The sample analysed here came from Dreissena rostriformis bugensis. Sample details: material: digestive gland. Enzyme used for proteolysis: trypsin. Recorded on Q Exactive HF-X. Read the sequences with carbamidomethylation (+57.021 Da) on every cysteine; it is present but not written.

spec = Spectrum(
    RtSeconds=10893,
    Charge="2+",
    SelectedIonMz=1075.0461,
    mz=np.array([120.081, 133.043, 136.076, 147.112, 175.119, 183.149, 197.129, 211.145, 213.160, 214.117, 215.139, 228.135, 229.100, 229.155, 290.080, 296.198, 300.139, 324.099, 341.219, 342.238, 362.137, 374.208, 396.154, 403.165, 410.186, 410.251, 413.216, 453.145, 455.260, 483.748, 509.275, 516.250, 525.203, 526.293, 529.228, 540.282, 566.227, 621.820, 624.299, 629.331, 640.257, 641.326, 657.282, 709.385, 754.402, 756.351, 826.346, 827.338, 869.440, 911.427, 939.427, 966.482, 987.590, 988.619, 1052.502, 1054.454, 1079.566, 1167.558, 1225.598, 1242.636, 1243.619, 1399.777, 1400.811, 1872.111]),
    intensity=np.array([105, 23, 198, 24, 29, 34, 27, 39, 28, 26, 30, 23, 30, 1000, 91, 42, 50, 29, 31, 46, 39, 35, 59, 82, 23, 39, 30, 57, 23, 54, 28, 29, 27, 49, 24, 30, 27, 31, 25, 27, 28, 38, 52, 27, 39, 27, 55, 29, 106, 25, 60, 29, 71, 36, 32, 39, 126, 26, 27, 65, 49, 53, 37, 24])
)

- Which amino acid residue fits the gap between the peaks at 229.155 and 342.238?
  The gap equals 113.083 and corresponds to leucine or isoleucine (L/I), which has a residue mass of 113.084.

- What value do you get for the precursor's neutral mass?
  It is 2148.078 Da, since (m/z − 1.00728) × 2 gives that value.

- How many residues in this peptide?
  The peptide has 18 residues.

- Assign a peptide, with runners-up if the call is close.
  IVQNADLDPIYYCELLPL
ID confidence: very strong

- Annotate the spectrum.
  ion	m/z
Imm-C(cam)	133.043
Imm-Y	136.076
y2-H2O	211.145
b2	213.160
int(VQ)	228.135
y2	229.155
int(CE)	290.080
int(YC)	324.099
b3	341.219
y3	342.238
int(PIY)	374.208
int(CEL)	403.165
int(VQNA)	413.216
int(YCE)	453.145
b4	455.260
b5-NH3	509.275
int(CELL)	516.250
b5	526.293
int(YCEL)	566.227
b6-NH3	624.299
b6	641.326
b7	754.402
int(PIYYCE)	826.346
b8	869.440
b9	966.482
y8-H2O	1052.502
b10	1079.566
b11-NH3	1225.598
b11	1242.636

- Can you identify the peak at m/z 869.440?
  m/z 869.440, ion b8, the first 8 residues (IVQNADLD), charge 1+.

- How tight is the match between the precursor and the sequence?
  That is an error of -1.7 ppm, since the calculated m/z is 1075.0479.

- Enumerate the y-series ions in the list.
  y2 and y3.